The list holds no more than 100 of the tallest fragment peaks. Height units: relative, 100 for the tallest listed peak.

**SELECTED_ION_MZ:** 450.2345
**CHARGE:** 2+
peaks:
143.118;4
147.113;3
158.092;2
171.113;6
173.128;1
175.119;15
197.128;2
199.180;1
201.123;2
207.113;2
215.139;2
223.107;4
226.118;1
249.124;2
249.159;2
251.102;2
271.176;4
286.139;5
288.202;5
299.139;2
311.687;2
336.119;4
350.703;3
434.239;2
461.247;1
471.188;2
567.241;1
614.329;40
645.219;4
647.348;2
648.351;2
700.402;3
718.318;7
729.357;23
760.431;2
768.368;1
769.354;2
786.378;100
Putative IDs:
1) IGDYYLR [confident, 99%]
Molecular formula: C42H62N10O12
Calculated monoisotopic mass: 898.4549 Da
Species: Mus musculus
Measured neutral mass: 898.454 Da
Residues whose order the peaks leave open: none
Marked peaks: 175.12 [y1], 288.20 [y2], 614.33 [y4], 729.36 [y5], 786.38 [y6], 171.11 [b2], 286.14 [b3], 158.09 [y1-17], 271.18 [y2-17], 434.24 [y3-17], 768.37 [y6-18], 769.35 [y6-17], 143.12 [a2], 336.12 [internal GDY]

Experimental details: Species sampled: Mus musculus. Sample details: material: RNA pull-down eluate from differentiated neuronal cell lysate; extract: desthiobiotinylated RNA affinity purification. The proteins had been digested by trypsin. The peptides were measured on Q Exactive HF. Fragments with a clear isotope pattern were recalculated as singly charged ions.